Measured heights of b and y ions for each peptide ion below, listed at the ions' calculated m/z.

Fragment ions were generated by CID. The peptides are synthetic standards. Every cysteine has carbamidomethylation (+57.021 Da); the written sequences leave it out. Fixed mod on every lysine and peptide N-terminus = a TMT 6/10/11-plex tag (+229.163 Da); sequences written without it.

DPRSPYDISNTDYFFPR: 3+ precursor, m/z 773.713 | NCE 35
[345.197,300] b1
[442.250,20] b2
[530.248,110] y8^2+
[587.309,20] b8^2+
[630.306,20] y10^2+
[685.383,10] b4
[687.820,10] y11^2+
[729.372,170] y5
[738.370,20] b11^2+
[795.883,60] b12^2+
[844.399,20] y6
[877.415,20] b13^2+
[945.499,30] b6
[950.949,20] b14^2+
[987.971,1000] y16^2+
[1024.484,20] b15^2+
[1059.489,20] y8
[1060.526,10] b7
[1073.010,30] b16^2+
[1146.521,20] y9
[1259.605,100] y10
[1260.642,60] b9

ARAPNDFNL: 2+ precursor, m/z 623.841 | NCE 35
[370.224,40] b5^2+
[427.738,1000] b6^2+
[457.308,30] b2
[501.272,70] b7^2+
[528.346,30] b3
[558.293,490] b8^2+
[719.336,20] y6
[790.373,10] y7
[854.468,30] b6
[946.474,10] y8
[1001.537,30] b7

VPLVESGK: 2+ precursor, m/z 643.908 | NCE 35
[329.239,340] b1
[376.276,20] y1
[433.297,40] y2
[479.792,70] y7^2+
[520.329,120] y3
[539.375,40] b3
[649.372,60] y4
[748.440,70] y5
[767.486,50] b5
[854.518,10] b6
[861.524,20] y6
[958.577,1000] y7

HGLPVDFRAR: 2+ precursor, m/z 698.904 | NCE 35
[367.229,90] b1
[402.257,10] y3
[424.251,60] b2
[487.283,20] y8^2+
[515.793,20] y9^2+
[537.335,350] b3
[549.326,830] y4
[576.330,20] b8^2+
[611.848,150] b9^2+
[634.387,470] b4
[664.353,30] y5
[733.456,40] b5
[848.483,1000] b6
[860.474,220] y7
[973.558,20] y8
[1030.579,80] y9
[1151.652,20] b8
[1222.689,60] b9

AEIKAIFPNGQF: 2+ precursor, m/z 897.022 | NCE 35
[301.207,20] b1
[430.250,90] b2
[542.860,220] b6^2+
[543.334,90] b3
[562.262,390] y5
[616.394,430] b7^2+
[664.921,40] b8^2+
[709.330,380] y6
[721.942,260] b9^2+
[750.453,170] b10^2+
[814.482,610] b11^2+
[822.414,20] y7
[900.592,50] b4
[971.629,220] b5
[1084.713,650] b6
[1231.781,1000] b7
[1250.709,70] y9
[1363.794,50] y10
[1442.877,10] b9
[1492.836,30] y11
[1499.899,20] b10

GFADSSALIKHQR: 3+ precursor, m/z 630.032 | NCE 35
[287.192,40] b1
[303.178,40] y2
[399.251,70] y4^2+
[434.260,60] b2
[440.236,140] y3
[455.793,70] y5^2+
[505.297,150] b3
[512.335,90] y6^2+
[547.853,70] y7^2+
[591.369,90] y8^2+
[620.324,610] b4
[634.885,310] y9^2+
[692.399,60] y10^2+
[707.356,40] b5
[724.929,230] b10^2+
[727.917,100] y11^2+
[793.459,230] b11^2+
[794.388,70] b6
[797.494,110] y4
[801.452,110] y12^2+
[857.488,480] b12^2+
[865.425,1000] b7
[910.578,50] y5
[978.509,90] b8
[1023.662,30] y6
[1091.593,40] b9
[1094.700,30] y7

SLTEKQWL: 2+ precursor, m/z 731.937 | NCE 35
[317.202,120] b1
[318.181,30] y2
[402.252,40] y4^2+
[430.286,120] b2
[509.321,280] b5^2+
[531.334,90] b3
[573.350,740] b6^2+
[573.840,530] y7^2+
[660.377,270] b4
[666.390,1000] b7^2+
[803.498,270] y4
[932.540,110] y5
[1017.634,70] b5
[1033.588,180] y6
[1145.693,40] b6
[1146.672,150] y7